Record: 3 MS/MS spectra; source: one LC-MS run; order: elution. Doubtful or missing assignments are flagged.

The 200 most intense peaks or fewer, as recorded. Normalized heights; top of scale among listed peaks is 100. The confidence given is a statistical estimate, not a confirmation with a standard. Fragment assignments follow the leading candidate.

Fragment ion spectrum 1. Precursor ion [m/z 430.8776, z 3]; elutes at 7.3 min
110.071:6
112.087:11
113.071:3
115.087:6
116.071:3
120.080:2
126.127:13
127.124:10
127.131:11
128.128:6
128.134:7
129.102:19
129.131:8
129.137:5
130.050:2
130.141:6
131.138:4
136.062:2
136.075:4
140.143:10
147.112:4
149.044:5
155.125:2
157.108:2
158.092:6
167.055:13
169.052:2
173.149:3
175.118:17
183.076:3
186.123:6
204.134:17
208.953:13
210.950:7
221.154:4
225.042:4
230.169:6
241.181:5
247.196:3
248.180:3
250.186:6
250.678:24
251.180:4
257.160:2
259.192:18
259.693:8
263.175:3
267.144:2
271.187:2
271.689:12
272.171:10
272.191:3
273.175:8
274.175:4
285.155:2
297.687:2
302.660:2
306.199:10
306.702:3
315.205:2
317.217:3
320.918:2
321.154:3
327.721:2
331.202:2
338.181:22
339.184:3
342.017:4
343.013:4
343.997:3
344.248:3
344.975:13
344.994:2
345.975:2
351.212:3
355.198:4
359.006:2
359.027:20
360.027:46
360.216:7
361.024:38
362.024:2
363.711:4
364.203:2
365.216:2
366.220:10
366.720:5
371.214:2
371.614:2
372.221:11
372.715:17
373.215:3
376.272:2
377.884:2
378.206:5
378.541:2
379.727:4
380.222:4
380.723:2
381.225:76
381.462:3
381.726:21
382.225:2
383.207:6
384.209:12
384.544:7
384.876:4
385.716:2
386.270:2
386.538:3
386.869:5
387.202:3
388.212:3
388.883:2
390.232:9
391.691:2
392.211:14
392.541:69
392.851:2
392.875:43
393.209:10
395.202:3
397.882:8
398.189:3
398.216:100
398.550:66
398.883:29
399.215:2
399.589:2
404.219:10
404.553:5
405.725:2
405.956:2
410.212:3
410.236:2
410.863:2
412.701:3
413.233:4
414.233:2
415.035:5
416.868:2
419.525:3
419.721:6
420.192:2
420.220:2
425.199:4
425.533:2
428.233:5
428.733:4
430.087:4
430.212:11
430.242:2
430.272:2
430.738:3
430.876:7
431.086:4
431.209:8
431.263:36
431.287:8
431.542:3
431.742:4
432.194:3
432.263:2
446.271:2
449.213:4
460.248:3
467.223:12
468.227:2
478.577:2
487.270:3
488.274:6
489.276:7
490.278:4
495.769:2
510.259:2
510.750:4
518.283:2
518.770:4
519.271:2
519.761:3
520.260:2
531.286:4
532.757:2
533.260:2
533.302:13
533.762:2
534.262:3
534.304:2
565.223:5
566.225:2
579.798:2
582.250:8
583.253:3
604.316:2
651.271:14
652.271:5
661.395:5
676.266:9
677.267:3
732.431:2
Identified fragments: 175.12 [y1 +R] | 338.18 [y2 +Y] | 467.22 [y3 +E] | 582.25 [y4 +D] | 386.27 [b1 +[+229.1629]-R] | 271.69 [b2²⁺ +R] | 412.70 [b4²⁺ +S[+79.9663]D] | 157.11 [y1-H2O] | 158.09 [y1-NH3] | 321.15 [y2-NH3] | 449.21 [y3-H2O] | 565.22 [y4-NH3] | 651.27 [y5-H3PO4] | 263.18 [b2-NH3²⁺] | 306.20 [b3-H3PO4²⁺] | 363.71 [b4-H3PO4²⁺] | 428.23 [b5-H3PO4²⁺] | 398.22 [parent-H3PO4³⁺] | 425.20 [parent-NH3³⁺] | 430.88 [parent³⁺] | 112.09 [imm(R-NH3)] | 136.08 [imm(Y)] | 230.17 [cleaved tag] | 126.13 [reporter ion] | 127.12 [reporter ion] | 127.13 [reporter ion] | 128.13 [reporter ion] | 128.13 [reporter ion] | 129.13 [reporter ion] | 129.14 [reporter ion] | 130.14 [reporter ion] | 131.14 [reporter ion] | 272.19 [b2²⁺ iso1] | 306.70 [b3-H3PO4²⁺ iso1] | 339.18 [y2 iso1] | 398.55 [parent-H3PO4³⁺ iso1] | 398.88 [parent-H3PO4³⁺ iso2] | 399.22 [parent-H3PO4³⁺ iso3] | 425.53 [parent-NH3³⁺ iso1] | 428.73 [b5-H3PO4²⁺ iso1] | 431.21 [parent³⁺ iso1] | 431.54 [parent³⁺ iso2] | 468.23 [y3 iso1] | 566.23 [y4-NH3 iso1] | 583.25 [y4 iso1] | 652.27 [y5-H3PO4 iso1]
Best hit: [+229.1629]-RRS[+79.9663]DEYR
Confidence: very strong
Next best: none close

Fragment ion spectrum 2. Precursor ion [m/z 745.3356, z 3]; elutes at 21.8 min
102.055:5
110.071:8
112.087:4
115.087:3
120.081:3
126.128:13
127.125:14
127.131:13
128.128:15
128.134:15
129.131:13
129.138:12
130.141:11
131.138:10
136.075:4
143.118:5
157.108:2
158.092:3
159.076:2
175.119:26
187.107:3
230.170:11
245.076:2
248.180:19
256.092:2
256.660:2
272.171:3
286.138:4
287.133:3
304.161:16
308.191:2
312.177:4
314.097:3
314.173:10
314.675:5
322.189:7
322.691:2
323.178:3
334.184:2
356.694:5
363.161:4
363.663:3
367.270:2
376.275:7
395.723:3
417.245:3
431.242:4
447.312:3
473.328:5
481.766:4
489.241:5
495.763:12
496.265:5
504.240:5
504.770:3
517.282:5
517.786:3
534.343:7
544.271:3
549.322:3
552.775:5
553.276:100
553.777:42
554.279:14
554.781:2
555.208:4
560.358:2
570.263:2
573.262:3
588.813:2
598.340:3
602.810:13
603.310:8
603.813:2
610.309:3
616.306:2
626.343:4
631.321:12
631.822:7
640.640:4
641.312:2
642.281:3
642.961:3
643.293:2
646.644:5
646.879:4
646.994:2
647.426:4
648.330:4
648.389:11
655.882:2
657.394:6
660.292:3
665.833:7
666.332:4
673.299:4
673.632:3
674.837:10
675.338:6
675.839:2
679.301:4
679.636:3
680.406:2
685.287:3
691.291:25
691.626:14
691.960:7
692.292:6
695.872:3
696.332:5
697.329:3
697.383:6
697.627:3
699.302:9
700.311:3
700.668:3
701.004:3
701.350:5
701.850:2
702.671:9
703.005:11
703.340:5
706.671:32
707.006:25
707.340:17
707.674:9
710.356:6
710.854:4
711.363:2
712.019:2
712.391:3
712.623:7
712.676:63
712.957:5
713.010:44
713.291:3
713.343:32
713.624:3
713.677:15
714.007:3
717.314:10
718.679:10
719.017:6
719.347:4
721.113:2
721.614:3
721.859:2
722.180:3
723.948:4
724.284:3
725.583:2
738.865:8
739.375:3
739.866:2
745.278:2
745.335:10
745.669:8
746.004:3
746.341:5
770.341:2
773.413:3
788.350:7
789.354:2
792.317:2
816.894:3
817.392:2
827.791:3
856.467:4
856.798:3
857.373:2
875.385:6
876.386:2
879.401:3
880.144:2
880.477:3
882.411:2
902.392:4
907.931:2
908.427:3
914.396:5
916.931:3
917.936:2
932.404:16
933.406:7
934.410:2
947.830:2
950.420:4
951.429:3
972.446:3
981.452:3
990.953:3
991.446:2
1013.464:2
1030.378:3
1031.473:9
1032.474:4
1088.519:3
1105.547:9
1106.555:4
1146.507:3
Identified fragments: 175.12 [y1 +R] | 304.16 [y2 +E] | 504.24 [y4 +AE] | 1030.38 [y10] | 322.19 [b3²⁺ +[+229.1629]-RQE] | 395.72 [b4²⁺ +F] | 431.24 [b5²⁺ +A] | 495.76 [b6²⁺ +E] | 1105.55 [b7 +D] | 553.28 [b7²⁺] | 602.81 [b8²⁺ +V] | 631.32 [b9²⁺ +G] | 674.84 [b10²⁺ +S] | 710.36 [b11²⁺ +A] | 738.87 [b12²⁺ +G] | 157.11 [y1-H2O] | 158.09 [y1-NH3] | 287.13 [y2-NH3] | 573.26 [y5-H3PO4] | 660.29 [y6-H3PO4] | 717.31 [y7-H3PO4] | 788.35 [y8-H3PO4] | 875.39 [y9-H3PO4] | 932.40 [y10-H3PO4] | 1031.47 [y11-H3PO4] | 1146.51 [y12-H3PO4] | 626.34 [b3-NH3] | 773.41 [b4-NH3] | 1088.52 [b7-NH3] | 544.27 [b7-H2O²⁺] | 665.83 [b10-H2O²⁺] | 701.35 [b11-H2O²⁺] | 816.89 [b14-H3PO4²⁺] | 857.37 [b14-NH3²⁺] | 916.93 [b16-H3PO4²⁺] | 981.45 [b17-H3PO4²⁺] | 712.68 [parent-H3PO4³⁺] | 745.34 [parent³⁺] | 159.08 [SA internal] | 245.08 [ED internal] | 102.06 [imm(E)] | 112.09 [imm(R-NH3)] | 120.08 [imm(F)] | 230.17 [cleaved tag] | 126.13 [reporter ion] | 127.13 [reporter ion] | 127.13 [reporter ion] | 128.13 [reporter ion] | 128.13 [reporter ion] | 129.13 [reporter ion] | 129.14 [reporter ion] | 130.14 [reporter ion] | 131.14 [reporter ion] | 322.69 [b3²⁺ iso1] | 496.27 [b6²⁺ iso1] | 553.78 [b7²⁺ iso1] | 554.28 [b7²⁺ iso2] | 554.78 [b7²⁺ iso3] | 603.31 [b8²⁺ iso1] | 603.81 [b8²⁺ iso2] | 631.82 [b9²⁺ iso1] | 666.33 [b10-H2O²⁺ iso1] | 675.34 [b10²⁺ iso1] | 675.84 [b10²⁺ iso2] | 701.85 [b11-H2O²⁺ iso1] | 710.85 [b11²⁺ iso1] | 713.01 [parent-H3PO4³⁺ iso1] | 713.34 [parent-H3PO4³⁺ iso2] | 713.68 [parent-H3PO4³⁺ iso3] | 745.67 [parent³⁺ iso1] | 746.00 [parent³⁺ iso2] | 746.34 [parent³⁺ iso3] | 789.35 [y8-H3PO4 iso1] | 817.39 [b14-H3PO4²⁺ iso1] | 876.39 [y9-H3PO4 iso1] | 933.41 [y10-H3PO4 iso1] | 934.41 [y10-H3PO4 iso2] | 1032.47 [y11-H3PO4 iso1] | 1106.56 [b7 iso1]
Best hit: [+229.1629]-RQEFAEDVGSAGSS[+79.9663]AEER
Confidence: weak
Next best: [+229.1629]-RQEFAEDVGSAGS[+79.9663]SAEER (weak)

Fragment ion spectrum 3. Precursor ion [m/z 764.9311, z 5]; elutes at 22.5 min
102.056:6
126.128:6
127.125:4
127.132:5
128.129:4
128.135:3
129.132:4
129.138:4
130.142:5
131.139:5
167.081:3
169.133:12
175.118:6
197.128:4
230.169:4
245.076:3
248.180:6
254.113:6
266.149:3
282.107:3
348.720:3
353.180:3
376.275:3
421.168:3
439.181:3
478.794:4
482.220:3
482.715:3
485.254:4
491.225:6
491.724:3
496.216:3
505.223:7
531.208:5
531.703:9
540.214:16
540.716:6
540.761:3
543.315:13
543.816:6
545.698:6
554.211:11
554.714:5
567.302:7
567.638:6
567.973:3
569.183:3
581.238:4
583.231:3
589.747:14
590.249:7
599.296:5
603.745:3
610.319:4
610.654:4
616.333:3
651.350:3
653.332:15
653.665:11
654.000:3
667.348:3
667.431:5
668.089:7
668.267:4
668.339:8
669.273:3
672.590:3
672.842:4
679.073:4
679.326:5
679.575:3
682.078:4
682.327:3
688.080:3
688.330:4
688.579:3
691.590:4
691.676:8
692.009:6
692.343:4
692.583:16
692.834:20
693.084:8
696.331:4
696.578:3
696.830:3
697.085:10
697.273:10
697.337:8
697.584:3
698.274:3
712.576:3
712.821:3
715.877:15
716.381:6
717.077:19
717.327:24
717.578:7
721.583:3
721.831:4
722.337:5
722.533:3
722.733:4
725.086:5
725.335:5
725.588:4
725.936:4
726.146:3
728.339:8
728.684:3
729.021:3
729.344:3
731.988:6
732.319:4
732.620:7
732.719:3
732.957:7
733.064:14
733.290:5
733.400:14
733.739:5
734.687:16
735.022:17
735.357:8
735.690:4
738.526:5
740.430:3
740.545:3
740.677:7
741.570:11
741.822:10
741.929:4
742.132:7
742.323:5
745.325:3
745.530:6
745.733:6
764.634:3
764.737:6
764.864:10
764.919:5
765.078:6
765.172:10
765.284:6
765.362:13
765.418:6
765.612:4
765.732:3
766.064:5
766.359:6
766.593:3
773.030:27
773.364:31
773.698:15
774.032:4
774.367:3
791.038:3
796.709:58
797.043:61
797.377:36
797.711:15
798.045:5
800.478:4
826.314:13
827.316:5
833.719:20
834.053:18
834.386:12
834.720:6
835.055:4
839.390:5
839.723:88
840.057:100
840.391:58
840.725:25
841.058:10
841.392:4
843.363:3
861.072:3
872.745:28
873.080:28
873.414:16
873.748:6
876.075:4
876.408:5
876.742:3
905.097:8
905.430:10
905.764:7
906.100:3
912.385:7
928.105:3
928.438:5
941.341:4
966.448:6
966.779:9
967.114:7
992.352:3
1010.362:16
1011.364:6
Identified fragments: 376.28 [y1 +K[+229.1629]] | 800.48 [y6] | 478.79 [y7²⁺ +R] | 543.32 [y8²⁺ +E] | 651.35 [y10²⁺ +SE] | 567.30 [y14³⁺] | 610.32 [y15³⁺ +E] | 653.33 [y16³⁺ +E] | 691.68 [y17³⁺ +D] | 734.69 [y18³⁺ +E] | 773.03 [y19³⁺ +D] | 796.71 [y20³⁺ +A] | 839.72 [y21³⁺ +E] | 872.75 [y22³⁺ +V] | 905.10 [y23³⁺ +P] | 583.23 [b3 +[+229.1629]-AS[+79.9663]D] | 697.27 [b4 +N] | 826.31 [b5 +E] | 941.34 [b6 +D] | 485.25 [b3-H3PO4] | 599.30 [b4-H3PO4] | 728.34 [b5-H3PO4] | 843.36 [b6-H3PO4] | 1010.36 [b7-H3PO4] | 745.33 [parent-H3PO4⁵⁺] | 169.13 [PV-CO internal] | 197.13 [PV internal] | 245.08 [ED internal] | 102.06 [imm(E)] | 230.17 [cleaved tag] | 126.13 [reporter ion] | 127.13 [reporter ion] | 127.13 [reporter ion] | 128.13 [reporter ion] | 128.14 [reporter ion] | 129.13 [reporter ion] | 129.14 [reporter ion] | 130.14 [reporter ion] | 131.14 [reporter ion] | 543.82 [y8²⁺ iso1] | 567.64 [y14³⁺ iso1] | 567.97 [y14³⁺ iso2] | 610.65 [y15³⁺ iso1] | 653.67 [y16³⁺ iso1] | 654.00 [y16³⁺ iso2] | 692.01 [y17³⁺ iso1] | 692.34 [y17³⁺ iso2] | 698.27 [b4 iso1] | 729.34 [b5-H3PO4 iso1] | 735.02 [y18³⁺ iso1] | 735.36 [y18³⁺ iso2] | 735.69 [y18³⁺ iso3] | 745.53 [parent-H3PO4⁵⁺ iso1] | 745.73 [parent-H3PO4⁵⁺ iso2] | 773.36 [y19³⁺ iso1] | 773.70 [y19³⁺ iso2] | 774.03 [y19³⁺ iso3] | 797.04 [y20³⁺ iso1] | 797.38 [y20³⁺ iso2] | 797.71 [y20³⁺ iso3] | 827.32 [b5 iso1] | 840.06 [y21³⁺ iso1] | 840.39 [y21³⁺ iso2] | 840.73 [y21³⁺ iso3] | 873.08 [y22³⁺ iso1] | 873.41 [y22³⁺ iso2] | 873.75 [y22³⁺ iso3] | 905.43 [y23³⁺ iso1] | 905.76 [y23³⁺ iso2] | 906.10 [y23³⁺ iso3] | 1011.36 [b7-H3PO4 iso1]
Best hit: [+229.1629]-AS[+79.9663]DNEDS[+79.9663]PVEADEDEEGRNASEERPQAAGK[+229.1629]
Confidence: very strong
Next best: none close

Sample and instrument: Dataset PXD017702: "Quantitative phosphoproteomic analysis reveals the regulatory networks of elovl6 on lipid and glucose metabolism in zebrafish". The sample analysed here came from Danio rerio. Experimental condition: material: liver; extract: IMAC phosphopeptide enrichment; tmt mix: wild type and elovl6 knockout livers. Proteins were cut into peptides with trypsin. For these measurements the instrument was Q Exactive Plus and fragmentation was done by HCD.